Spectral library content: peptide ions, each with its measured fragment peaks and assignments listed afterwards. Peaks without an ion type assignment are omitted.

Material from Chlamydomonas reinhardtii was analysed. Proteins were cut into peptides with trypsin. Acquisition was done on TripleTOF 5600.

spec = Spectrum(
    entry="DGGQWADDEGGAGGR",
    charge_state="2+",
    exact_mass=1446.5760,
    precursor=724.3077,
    productMz=[230.074, 340.125, 358.138, 474.244, 585.273, 603.275, 718.320, 833.344, 904.383, 1090.453],
    intensity=[20.0, 20.0, 20.0, 40.0, 20.0, 20.0, 40.0, 60.0, 100.0, 40.0],
    label=["b3", "b4-18", "b4", "y6", "y7-18", "y7", "y8", "y9", "y10", "y11"]
)
Probability: 0.99